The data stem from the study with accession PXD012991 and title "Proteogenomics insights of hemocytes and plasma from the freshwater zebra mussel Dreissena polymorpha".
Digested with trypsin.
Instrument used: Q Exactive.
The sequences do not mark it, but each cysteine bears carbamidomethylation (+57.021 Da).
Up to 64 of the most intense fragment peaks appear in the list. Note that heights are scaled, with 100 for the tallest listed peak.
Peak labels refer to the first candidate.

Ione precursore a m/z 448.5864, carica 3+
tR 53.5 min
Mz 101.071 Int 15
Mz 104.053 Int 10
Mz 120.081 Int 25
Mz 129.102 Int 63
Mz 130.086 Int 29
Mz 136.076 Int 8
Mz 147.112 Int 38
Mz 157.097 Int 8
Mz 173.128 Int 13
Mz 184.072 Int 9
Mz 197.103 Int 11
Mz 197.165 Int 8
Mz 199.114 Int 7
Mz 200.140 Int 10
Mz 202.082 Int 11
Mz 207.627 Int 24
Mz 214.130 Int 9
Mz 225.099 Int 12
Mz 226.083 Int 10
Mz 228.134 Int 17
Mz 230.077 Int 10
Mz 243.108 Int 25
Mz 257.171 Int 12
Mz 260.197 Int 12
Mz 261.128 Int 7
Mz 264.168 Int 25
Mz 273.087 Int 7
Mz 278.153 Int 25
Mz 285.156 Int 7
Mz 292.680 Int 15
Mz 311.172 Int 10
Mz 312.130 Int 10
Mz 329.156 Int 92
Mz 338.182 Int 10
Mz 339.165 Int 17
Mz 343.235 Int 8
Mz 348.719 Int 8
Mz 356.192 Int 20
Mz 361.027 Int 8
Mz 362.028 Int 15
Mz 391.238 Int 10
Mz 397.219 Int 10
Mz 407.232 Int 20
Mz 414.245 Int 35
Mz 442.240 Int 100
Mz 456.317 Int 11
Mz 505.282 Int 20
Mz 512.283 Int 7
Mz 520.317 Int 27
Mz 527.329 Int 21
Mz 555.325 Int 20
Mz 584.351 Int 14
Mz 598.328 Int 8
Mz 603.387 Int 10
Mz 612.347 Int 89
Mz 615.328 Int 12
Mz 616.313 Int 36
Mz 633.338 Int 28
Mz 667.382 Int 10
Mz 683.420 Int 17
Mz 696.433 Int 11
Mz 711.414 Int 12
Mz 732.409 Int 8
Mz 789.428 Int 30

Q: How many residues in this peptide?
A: 12 amino acid residues.

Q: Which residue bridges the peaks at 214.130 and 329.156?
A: Here the gap is 115.026, a match for aspartate (D) with its residue mass of 115.027.

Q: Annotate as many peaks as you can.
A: 147.112 (y1), 278.153 (y2), 391.238 (y3), 505.282 (y4), 633.338 (y5), 732.409 (y6), 789.428 (y7), 214.130 (b2), 329.156 (b3), 442.240 (b4), 555.325 (b5), 612.347 (b6), 711.414 (b7), 129.102 (y1-H2O), 130.086 (y1-NH3), 261.128 (y2-NH3), 616.313 (y5-NH3), 197.103 (b2-NH3), 312.130 (b3-NH3), 414.245 (a4), 527.329 (a5), 584.351 (a6), 683.420 (a7), 157.097 (int(GV)), 200.140 (int(VQ-CO)), 228.134 (int(VQ)), 243.108 (int(QN)), 285.156 (int(GVQ)), 356.192 (int(QNL)), 101.071 (imm. Q), 104.053 (imm. M)

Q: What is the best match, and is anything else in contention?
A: GRDLIGVQNLMK - 99%

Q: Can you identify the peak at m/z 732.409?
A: The m/z 732.409 peak is y6, meaning the last 6 residues (VQNLMK), charge 1+.

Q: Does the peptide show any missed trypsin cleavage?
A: 1, after R2.

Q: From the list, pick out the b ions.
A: b2, b3, b4, b5, b6 and b7.